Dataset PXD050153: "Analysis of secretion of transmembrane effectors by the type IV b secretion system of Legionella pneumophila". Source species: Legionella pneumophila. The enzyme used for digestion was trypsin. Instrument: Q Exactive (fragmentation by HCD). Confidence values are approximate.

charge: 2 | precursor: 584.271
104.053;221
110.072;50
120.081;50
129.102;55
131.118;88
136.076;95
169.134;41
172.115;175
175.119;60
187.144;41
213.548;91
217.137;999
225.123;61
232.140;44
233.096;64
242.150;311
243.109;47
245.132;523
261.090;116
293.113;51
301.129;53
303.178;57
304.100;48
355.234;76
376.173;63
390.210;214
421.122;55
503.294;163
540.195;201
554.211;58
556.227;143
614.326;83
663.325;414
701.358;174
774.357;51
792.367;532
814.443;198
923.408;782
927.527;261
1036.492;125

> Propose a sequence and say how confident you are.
{"MLMEC[Carbamidomethyl]LSAGR": "99%"}

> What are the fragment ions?
y1 +R 175.12, y2 +G 232.14, y3 +A 303.18, y4 +S 390.21, y5 +L 503.29, y6 +C[Carbamidomethyl] 663.33, y7 +E 792.37, y8 +M 923.41, y9 +L 1036.49, b2 +ML 245.13, b3 +M 376.17, y7-H2O 774.36, a2 217.14, int. ME-CO 233.10, int. ME 261.09, int. MEC[Carbamidomethyl] 421.12, immonium M 104.05

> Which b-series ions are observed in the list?
b2 and b3.

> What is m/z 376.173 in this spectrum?
The peak at m/z 376.173 comes from b3, that is, the first 3 residues (MLM), charge 1+.